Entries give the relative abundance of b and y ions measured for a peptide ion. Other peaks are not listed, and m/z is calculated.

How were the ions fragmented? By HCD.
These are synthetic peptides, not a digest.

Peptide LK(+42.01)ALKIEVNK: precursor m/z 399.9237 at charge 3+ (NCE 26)
mz:147.113 ab:150 = y1
mz:261.156 ab:180 = y2
mz:284.197 ab:320 = b2
mz:298.710 ab:20 = b5 2+
mz:301.679 ab:70 = y5 2+
mz:355.234 ab:410 = b3
mz:360.224 ab:180 = y3
mz:365.727 ab:230 = y6 2+
mz:419.773 ab:40 = b7 2+
mz:422.269 ab:140 = y7 2+
mz:457.787 ab:830 = y8 2+
mz:468.318 ab:120 = b4
mz:469.308 ab:30 = b8 2+
mz:489.267 ab:320 = y4
mz:526.329 ab:10 = b9 2+
mz:542.840 ab:1000 = y9 2+
mz:596.413 ab:60 = b5
mz:602.351 ab:310 = y5
mz:709.497 ab:10 = b6
mz:730.446 ab:150 = y6
mz:838.540 ab:20 = b7
mz:843.530 ab:40 = y7
mz:914.567 ab:20 = y8
mz:937.608 ab:10 = b8

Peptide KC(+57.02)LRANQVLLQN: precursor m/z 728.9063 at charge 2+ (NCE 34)
mz:133.061 ab:250 = y1
mz:261.119 ab:455 = y2
mz:289.133 ab:23 = b2
mz:372.203 ab:23 = b6 2+
mz:374.203 ab:136 = y3
mz:436.232 ab:477 = b7 2+
mz:485.766 ab:1000 = b8 2+
mz:542.308 ab:932 = b9 2+
mz:558.318 ab:68 = b4
mz:584.844 ab:114 = y10 2+
mz:598.850 ab:250 = b10 2+
mz:629.355 ab:23 = b5
mz:743.398 ab:91 = b6
mz:871.457 ab:273 = b7
mz:970.525 ab:364 = b8
mz:1055.596 ab:364 = y9
mz:1083.609 ab:500 = b9
mz:1168.680 ab:409 = y10
mz:1196.693 ab:341 = b10

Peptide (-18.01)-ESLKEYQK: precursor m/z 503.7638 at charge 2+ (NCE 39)
mz:147.113 ab:1000 = y1
mz:199.071 ab:90 = b2
mz:275.171 ab:260 = y2
mz:312.155 ab:50 = b3
mz:348.190 ab:140 = y5 2+
mz:404.732 ab:60 = y6 2+
mz:438.235 ab:410 = y3
mz:440.250 ab:230 = b4
mz:448.248 ab:30 = y7 2+
mz:567.277 ab:430 = y4
mz:569.293 ab:990 = b5
mz:695.372 ab:230 = y5
mz:732.356 ab:320 = b6
mz:808.456 ab:20 = y6
mz:860.415 ab:30 = b7

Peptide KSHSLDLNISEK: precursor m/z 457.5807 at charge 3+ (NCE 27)
mz:147.113 ab:280 = y1
mz:177.100 ab:30 = b3 2+
mz:216.134 ab:20 = b2
mz:220.616 ab:80 = b4 2+
mz:238.639 ab:60 = y4 2+
mz:276.155 ab:120 = y2
mz:277.158 ab:200 = b5 2+
mz:295.661 ab:40 = y5 2+
mz:334.672 ab:700 = b6 2+
mz:352.203 ab:90 = y6 2+
mz:353.193 ab:160 = b3
mz:363.187 ab:980 = y3
mz:391.214 ab:360 = b7 2+
mz:409.716 ab:20 = y7 2+
mz:440.225 ab:440 = b4
mz:448.235 ab:360 = b8 2+
mz:466.258 ab:30 = y8 2+
mz:476.271 ab:750 = y4
mz:504.777 ab:90 = b9 2+
mz:548.293 ab:40 = b10 2+
mz:553.309 ab:70 = b5
mz:578.304 ab:20 = y10 2+
mz:590.314 ab:1000 = y5
mz:612.815 ab:80 = b11 2+
mz:621.820 ab:150 = y11 2+
mz:668.336 ab:460 = b6
mz:703.398 ab:440 = y6
mz:781.420 ab:140 = b7
mz:818.425 ab:710 = y7
mz:895.463 ab:210 = b8
mz:931.509 ab:40 = y8
mz:1018.542 ab:40 = y9

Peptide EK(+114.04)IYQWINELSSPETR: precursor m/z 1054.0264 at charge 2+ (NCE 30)
mz:175.119 ab:80 = y1
mz:276.167 ab:260 = y2
mz:372.188 ab:450 = b2
mz:405.209 ab:60 = y3
mz:485.272 ab:520 = b3
mz:502.262 ab:580 = y4
mz:589.294 ab:390 = y5
mz:648.335 ab:120 = b4
mz:676.326 ab:620 = y6
mz:776.394 ab:120 = b5
mz:789.410 ab:410 = y7
mz:918.453 ab:280 = y8
mz:962.473 ab:130 = b6
mz:989.505 ab:20 = y15 2+
mz:1032.496 ab:1000 = y9
mz:1075.557 ab:100 = b7
mz:1145.580 ab:740 = y10
mz:1189.600 ab:30 = b8
mz:1318.643 ab:30 = b9
mz:1331.659 ab:780 = y11
mz:1431.727 ab:40 = b10
mz:1459.718 ab:350 = y12
mz:1622.781 ab:520 = y13
mz:1735.865 ab:170 = y14